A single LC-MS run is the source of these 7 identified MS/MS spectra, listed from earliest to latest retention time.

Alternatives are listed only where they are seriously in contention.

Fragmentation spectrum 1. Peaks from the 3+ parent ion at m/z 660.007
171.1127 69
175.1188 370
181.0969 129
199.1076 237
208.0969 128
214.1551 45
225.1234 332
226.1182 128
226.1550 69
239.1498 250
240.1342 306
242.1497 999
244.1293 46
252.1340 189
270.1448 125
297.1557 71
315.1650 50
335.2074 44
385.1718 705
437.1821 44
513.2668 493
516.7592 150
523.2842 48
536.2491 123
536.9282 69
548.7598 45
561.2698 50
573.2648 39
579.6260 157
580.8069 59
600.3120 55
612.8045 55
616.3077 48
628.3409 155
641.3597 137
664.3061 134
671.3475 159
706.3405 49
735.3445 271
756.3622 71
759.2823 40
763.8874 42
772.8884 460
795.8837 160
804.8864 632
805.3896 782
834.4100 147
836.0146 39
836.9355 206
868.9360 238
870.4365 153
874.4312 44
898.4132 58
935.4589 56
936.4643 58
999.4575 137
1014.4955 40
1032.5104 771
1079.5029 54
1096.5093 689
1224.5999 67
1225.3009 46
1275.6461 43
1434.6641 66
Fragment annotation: 175.1188 [y1+]; 437.1821 [y3+]; 536.2491 [y4+]; 664.3061 [y5+]; 735.3445 [y6+]; 898.4132 [y7+]; 999.4575 [y8+]; 1096.5093 [y9+]; 548.7598 [y9++]; 1224.5999 [y10+]; 612.8045 [y10++]; 756.3622 [y13++]; 804.8864 [y14++]; 536.9282 [y14+++]; 868.9360 [y15++]; 579.6260 [y15+++]; 242.1497 [b2+]; 600.3120 [y5-CH4SO+]; 671.3475 [y6-CH4SO+]; 834.4100 [y7-CH4SO+]; 935.4589 [y8-CH4SO+]; 1032.5104 [y9-CH4SO+]; 516.7592 [y9-CH4SO++]; 580.8069 [y10-CH4SO++]; 772.8884 [y14-CH4SO++]; 795.8837 [y14-H2O++]; 836.9355 [y15-CH4SO++]; 225.1234 [b2-NH3+]; 214.1551 [a2+]; 252.1340 [internal PTA-H2O]; 270.1448 [internal PTA]; 315.1650 [internal ADK]; 385.1718 [internal PTAD]; 513.2668 [internal PTADK]; 561.2698 [internal PTYAQ]; 805.3896 [y14++ 13C]; 936.4643 [y8-CH4SO+ 13C]
Best match: LQKPTADKPTYAQVM(ox)DR
Certainty: 99%
Other possibilities: none
Cleavages seen: 12 of 16
Protein: Periplasmic chaperone PpiD (VSAL_I0823, B6EHK8)
Measured neutral mass: 1976.999 Da

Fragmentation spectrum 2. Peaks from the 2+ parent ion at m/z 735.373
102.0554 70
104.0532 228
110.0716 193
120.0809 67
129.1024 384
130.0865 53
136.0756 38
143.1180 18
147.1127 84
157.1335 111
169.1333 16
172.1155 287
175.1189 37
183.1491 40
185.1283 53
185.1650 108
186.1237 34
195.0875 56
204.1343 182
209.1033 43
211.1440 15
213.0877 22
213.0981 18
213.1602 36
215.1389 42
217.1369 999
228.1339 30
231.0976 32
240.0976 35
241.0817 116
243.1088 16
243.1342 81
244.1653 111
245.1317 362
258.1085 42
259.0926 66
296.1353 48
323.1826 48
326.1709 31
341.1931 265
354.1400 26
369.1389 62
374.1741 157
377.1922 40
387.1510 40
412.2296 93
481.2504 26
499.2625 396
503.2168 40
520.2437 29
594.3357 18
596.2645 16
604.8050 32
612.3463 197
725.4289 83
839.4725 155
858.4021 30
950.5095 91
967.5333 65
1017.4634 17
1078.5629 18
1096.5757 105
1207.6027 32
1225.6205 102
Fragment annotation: 147.1127 [y1+]; 204.1343 [y2+]; 341.1931 [y3+]; 412.2296 [y4+]; 499.2625 [y5+]; 612.3463 [y6+]; 725.4289 [y7+]; 839.4725 [y8+]; 967.5333 [y9+]; 1096.5757 [y10+]; 1225.6205 [y11+]; 245.1317 [b2+]; 374.1741 [b3+]; 503.2168 [b4+]; 858.4021 [b7+]; 129.1024 [y1-H2O+]; 130.0865 [y1-NH3+]; 186.1237 [y2-H2O+]; 323.1826 [y3-H2O+]; 481.2504 [y5-H2O+]; 594.3357 [y6-H2O+]; 950.5095 [y9-NH3+]; 1078.5629 [y10-H2O+]; 1207.6027 [y11-H2O+]; 604.8050 [y11-NH3++]; 217.1369 [a2+]; 195.0875 [internal HG]; 209.1033 [internal AH]; 215.1389 [internal LE-CO]; 228.1339 [internal NL]; 231.0976 [internal EE-CO]; 240.0976 [internal EQ-H2O]; 241.0817 [internal EE-H2O]; 243.1088 [internal QN]; 243.1342 [internal LE]; 258.1085 [internal EQ]; 259.0926 [internal EE]; 296.1353 [internal SAH]; 369.1389 [internal EEQ-H2O]; 387.1510 [internal EEQ]; 102.0554 [Imm-E]; 104.0532 [Imm-M]; 110.0716 [Imm-H]
Best match: MLEEQNLISAHGK
Certainty: 99%
Other possibilities: none
Cleavages seen: 11 of 12
Protein: Cyclic AMP receptor protein (crp, B6EML7)
Measured neutral mass: 1468.731 Da

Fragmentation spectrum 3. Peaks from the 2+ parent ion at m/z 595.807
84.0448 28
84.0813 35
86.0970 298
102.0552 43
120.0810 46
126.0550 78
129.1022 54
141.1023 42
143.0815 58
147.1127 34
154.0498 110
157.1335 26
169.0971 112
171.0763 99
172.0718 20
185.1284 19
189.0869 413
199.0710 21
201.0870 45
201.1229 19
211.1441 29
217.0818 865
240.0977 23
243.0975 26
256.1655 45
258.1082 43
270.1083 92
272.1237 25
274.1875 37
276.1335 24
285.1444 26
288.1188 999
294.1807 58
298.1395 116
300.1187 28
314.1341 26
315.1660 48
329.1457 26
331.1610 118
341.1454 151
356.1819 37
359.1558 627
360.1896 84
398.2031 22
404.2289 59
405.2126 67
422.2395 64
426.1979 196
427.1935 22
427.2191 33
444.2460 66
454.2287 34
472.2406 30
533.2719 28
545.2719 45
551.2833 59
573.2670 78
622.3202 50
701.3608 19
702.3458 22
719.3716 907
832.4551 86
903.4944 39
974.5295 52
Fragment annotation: 147.1127 [y1+]; 294.1807 [y2+]; 422.2395 [y3+]; 551.2833 [y4+]; 622.3202 [y5+]; 719.3716 [y6+]; 360.1896 [y6++]; 832.4551 [y7+]; 903.4944 [y8+]; 974.5295 [y9+]; 217.0818 [b2+]; 288.1188 [b3+]; 359.1558 [b4+]; 472.2406 [b5+]; 129.1022 [y1-H2O+]; 404.2289 [y3-H2O+]; 405.2126 [y3-NH3+]; 533.2719 [y4-H2O+]; 701.3608 [y6-H2O+]; 702.3458 [y6-NH3+]; 199.0710 [b2-H2O+]; 270.1083 [b3-H2O+]; 341.1454 [b4-H2O+]; 454.2287 [b5-H2O+]; 189.0869 [a2+]; 331.1610 [a4+]; 444.2460 [a5+]; 141.1023 [internal PA-CO]; 143.0815 [internal AA]; 157.1335 [internal AI-CO]; 169.0971 [internal PA]; 185.1284 [internal AI]; 201.0870 [internal EA]; 211.1441 [internal IP]; 240.0977 [internal EQ-H2O]; 256.1655 [internal AAI]; 258.1082 [internal EQ]; 272.1237 [internal EAA]; 276.1335 [internal QF]; 298.1395 [internal PAE]; 329.1457 [internal AEQ]; 426.1979 [internal PAEQ]; 573.2670 [internal PAEQF]; 84.0448 [Imm-E-H2O]; 84.0813 [Imm-K-NH3]; 86.0970 [Imm-L/I]; 102.0552 [Imm-E]; 120.0810 [Imm-F]
Best match: SEAAIPAEQFK
Certainty: 99%
Other possibilities: none
Cleavages seen: 9 of 10
Protein: 30S ribosomal protein S1 (rpsA, B6EIY0)
Measured neutral mass: 1189.599 Da

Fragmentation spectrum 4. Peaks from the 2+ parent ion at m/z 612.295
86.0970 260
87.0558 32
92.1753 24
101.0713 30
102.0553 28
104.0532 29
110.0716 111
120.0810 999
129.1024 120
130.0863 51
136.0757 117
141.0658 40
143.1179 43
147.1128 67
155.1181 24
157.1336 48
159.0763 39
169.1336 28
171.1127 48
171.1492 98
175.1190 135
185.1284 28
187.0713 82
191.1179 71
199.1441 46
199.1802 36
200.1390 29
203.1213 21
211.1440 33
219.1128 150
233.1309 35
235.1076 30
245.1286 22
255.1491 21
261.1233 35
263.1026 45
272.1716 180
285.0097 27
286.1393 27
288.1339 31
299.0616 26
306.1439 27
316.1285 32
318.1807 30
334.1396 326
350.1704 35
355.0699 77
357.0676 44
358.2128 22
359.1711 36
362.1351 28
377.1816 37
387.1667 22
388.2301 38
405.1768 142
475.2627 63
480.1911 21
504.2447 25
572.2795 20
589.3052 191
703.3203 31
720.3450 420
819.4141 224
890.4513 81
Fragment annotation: 175.1190 [y1+]; 388.2301 [y4+]; 475.2627 [y5+]; 589.3052 [y6+]; 720.3450 [y7+]; 819.4141 [y8+]; 890.4513 [y9+]; 187.0713 [b2+]; 334.1396 [b3+]; 405.1768 [b4+]; 504.2447 [b5+]; 572.2795 [y6-NH3+]; 703.3203 [y7-NH3+]; 316.1285 [b3-H2O+]; 387.1667 [b4-H2O+]; 159.0763 [a2+]; 306.1439 [a3+]; 377.1816 [a4+]; 143.1179 [internal AV-CO]; 171.1127 [internal AV]; 191.1179 [internal FA-CO]; 219.1128 [internal FA]; 235.1076 [internal DF-CO]; 263.1026 [internal DF]; 318.1807 [internal FAV]; 87.0558 [Imm-N]; 104.0532 [Imm-M]; 120.0810 [Imm-F]
Best match: ADFAVMNSGGVR
Certainty: 99%
Other possibilities: none
Cleavages seen: 8 of 11
Protein: 5'-nucleotidase (nutA, B6EHI5)
Measured neutral mass: 1222.575 Da

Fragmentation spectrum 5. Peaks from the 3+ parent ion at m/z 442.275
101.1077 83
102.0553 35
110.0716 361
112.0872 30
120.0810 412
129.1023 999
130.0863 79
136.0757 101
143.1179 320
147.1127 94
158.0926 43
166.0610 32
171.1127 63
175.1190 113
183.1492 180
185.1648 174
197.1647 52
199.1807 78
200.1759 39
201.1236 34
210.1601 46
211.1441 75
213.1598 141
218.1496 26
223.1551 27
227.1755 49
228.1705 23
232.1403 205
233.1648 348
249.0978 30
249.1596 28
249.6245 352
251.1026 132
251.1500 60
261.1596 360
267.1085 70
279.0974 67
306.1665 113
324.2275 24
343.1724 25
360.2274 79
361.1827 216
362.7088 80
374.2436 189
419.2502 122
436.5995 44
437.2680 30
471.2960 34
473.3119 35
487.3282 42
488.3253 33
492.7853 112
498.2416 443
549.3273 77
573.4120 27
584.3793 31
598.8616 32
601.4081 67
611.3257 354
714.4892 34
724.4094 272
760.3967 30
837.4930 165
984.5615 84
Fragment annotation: 175.1190 [y1+]; 232.1403 [y2+]; 361.1827 [y3+]; 498.2416 [y4+]; 249.6245 [y4++]; 611.3257 [y5+]; 306.1665 [y5++]; 724.4094 [y6+]; 362.7088 [y6++]; 837.4930 [y7+]; 419.2502 [y7++]; 984.5615 [y8+]; 492.7853 [y8++]; 549.3273 [y9++]; 598.8616 [y10++]; 228.1705 [b2+]; 488.3253 [b4+]; 601.4081 [b5+]; 714.4892 [b6+]; 158.0926 [y1-NH3+]; 343.1724 [y3-H2O+]; 210.1601 [b2-H2O+]; 211.1441 [b2-NH3+]; 324.2275 [b3-NH3+]; 471.2960 [b4-NH3+]; 584.3793 [b5-NH3+]; 101.1077 [a1+]; 200.1759 [a2+]; 573.4120 [a5+]; 436.5995 [p-NH3+++]; 185.1648 [internal VL-CO]; 199.1807 [internal LL-CO]; 213.1598 [internal VL]; 223.1551 [internal LH-CO]; 227.1755 [internal LL]; 233.1648 [internal LF-CO]; 249.0978 [internal HE-H2O]; 251.1500 [internal LH]; 261.1596 [internal LF]; 267.1085 [internal HE]; 360.2274 [internal VLF]; 374.2436 [internal LFL]; 473.3119 [internal VLFL]; 487.3282 [internal LFLL]; 102.0553 [Imm-E]; 110.0716 [Imm-H]; 112.0872 [Imm-R-NH3]; 120.0810 [Imm-F]
Best match: KVLFLLLHEGR
Certainty: 99%
Other possibilities: none
Cleavages seen: 10 of 10
Protein: Heme transporter protein HuvB, putative periplasmic binding protein (huvB, B6EN28)
Measured neutral mass: 1323.803 Da

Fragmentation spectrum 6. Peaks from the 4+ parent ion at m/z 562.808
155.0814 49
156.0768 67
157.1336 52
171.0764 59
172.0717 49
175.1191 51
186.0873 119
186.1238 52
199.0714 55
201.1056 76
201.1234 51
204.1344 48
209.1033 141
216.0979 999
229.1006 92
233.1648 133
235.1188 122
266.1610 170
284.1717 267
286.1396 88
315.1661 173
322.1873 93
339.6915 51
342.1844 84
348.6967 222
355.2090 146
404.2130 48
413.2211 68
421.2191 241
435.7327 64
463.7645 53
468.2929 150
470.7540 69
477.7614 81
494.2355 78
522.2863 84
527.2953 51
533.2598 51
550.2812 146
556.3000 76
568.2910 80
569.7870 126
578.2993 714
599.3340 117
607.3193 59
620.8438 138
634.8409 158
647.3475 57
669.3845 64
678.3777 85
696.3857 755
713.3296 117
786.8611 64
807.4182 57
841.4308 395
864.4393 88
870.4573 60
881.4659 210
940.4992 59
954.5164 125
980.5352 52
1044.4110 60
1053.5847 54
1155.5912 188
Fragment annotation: 284.1717 [y2+]; 355.2090 [y3+]; 468.2929 [y4+]; 599.3340 [y5+]; 696.3857 [y6+]; 348.6967 [y6++]; 881.4659 [y8+]; 980.5352 [y9+]; 678.3777 [y19+++]; 216.0979 [b2+]; 315.1661 [b3+]; 870.4573 [b8+]; 435.7327 [b8++]; 1155.5912 [b11+]; 578.2993 [b11++]; 634.8409 [b12++]; 266.1610 [y2-H2O+]; 807.4182 [y7-NH3+]; 404.2130 [y7-NH3++]; 864.4393 [y8-NH3+]; 199.0714 [b2-NH3+]; 569.7870 [b11-NH3++]; 186.0873 [internal GQ]; 201.1056 [internal PM-CO]; 209.1033 [internal HA]; 229.1006 [internal PM]; 235.1188 [internal PH]; 286.1396 [internal IGD]; 322.1873 [internal IHA]; 342.1844 [internal PML]; 413.2211 [internal PMLA]; 550.2812 [internal PMLAH]; 556.3000 [internal PHIHA]; 669.3845 [internal PHIHAI]
Best match: TNVPHIHAIGDIVGQPMLAHK
Certainty: 99%
Other possibilities: none
Cleavages seen: 11 of 20
Protein: Dihydrolipoyl dehydrogenase (lpdA, B6ELF5)
Measured neutral mass: 2247.203 Da

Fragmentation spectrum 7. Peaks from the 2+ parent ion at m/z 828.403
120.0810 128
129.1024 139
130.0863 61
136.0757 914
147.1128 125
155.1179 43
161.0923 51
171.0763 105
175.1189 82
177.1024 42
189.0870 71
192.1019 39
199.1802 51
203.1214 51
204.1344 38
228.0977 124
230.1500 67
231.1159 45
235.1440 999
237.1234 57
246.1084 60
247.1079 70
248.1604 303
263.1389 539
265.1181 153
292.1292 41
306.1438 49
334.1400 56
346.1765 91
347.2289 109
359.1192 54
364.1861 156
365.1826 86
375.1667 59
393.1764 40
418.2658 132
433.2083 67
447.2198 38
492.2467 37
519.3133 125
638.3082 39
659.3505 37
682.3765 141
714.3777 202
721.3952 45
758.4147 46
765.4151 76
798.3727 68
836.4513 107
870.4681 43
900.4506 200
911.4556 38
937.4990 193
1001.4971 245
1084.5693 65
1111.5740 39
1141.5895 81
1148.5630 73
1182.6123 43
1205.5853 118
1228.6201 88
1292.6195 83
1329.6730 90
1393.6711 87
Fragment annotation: 147.1128 [y1+]; 248.1604 [y2+]; 347.2289 [y3+]; 418.2658 [y4+]; 519.3133 [y5+]; 682.3765 [y6+]; 900.4506 [y8+]; 1001.4971 [y9+]; 1148.5630 [y10+]; 1205.5853 [y11+]; 1292.6195 [y12+]; 1393.6711 [y13+]; 263.1389 [b2+]; 364.1861 [b3+]; 129.1024 [y1-H2O+]; 130.0863 [y1-NH3+]; 230.1500 [y2-H2O+]; 765.4151 [y7-CH4SO+]; 836.4513 [y8-CH4SO+]; 937.4990 [y9-CH4SO+]; 492.2467 [y9-H2O++]; 1084.5693 [y10-CH4SO+]; 1141.5895 [y11-CH4SO+]; 1228.6201 [y12-CH4SO+]; 1329.6730 [y13-CH4SO+]; 346.1765 [b3-H2O+]; 433.2083 [b4-H2O+]; 235.1440 [a2+]; 161.0923 [internal TS-CO]; 171.0763 [internal TS-H2O]; 189.0870 [internal TS]; 228.0977 [internal TSG-H2O]; 237.1234 [internal YT-CO]; 246.1084 [internal TSG]; 247.1079 [internal YT-H2O]; 265.1181 [internal YT]; 292.1292 [internal SGF]; 306.1438 [internal GFT]; 393.1764 [internal TSGF]; 120.0810 [Imm-F]; 136.0757 [Imm-Y]
Best match: VYTSGFTAM(ox)YTAVTK
Certainty: 99%
Other possibilities: none
Cleavages seen: 12 of 14
Protein: Glutathione reductase (gor, B6EP79)
Measured neutral mass: 1654.791 Da

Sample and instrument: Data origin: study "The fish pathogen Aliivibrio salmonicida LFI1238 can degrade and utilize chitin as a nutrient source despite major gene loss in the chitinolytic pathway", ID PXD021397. The origin of the sample is Aliivibrio salmonicida LFI1238. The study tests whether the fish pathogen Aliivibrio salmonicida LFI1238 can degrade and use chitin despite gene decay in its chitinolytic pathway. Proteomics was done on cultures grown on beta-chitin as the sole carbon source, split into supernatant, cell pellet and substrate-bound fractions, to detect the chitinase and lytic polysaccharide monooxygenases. Sample details: strain: LFI1238; medium: minimal medium with 1% beta-chitin as sole carbon source; time: mid-exponential phase. Enzymatic digestion was performed using trypsin. Acquired on Q Exactive with HCD.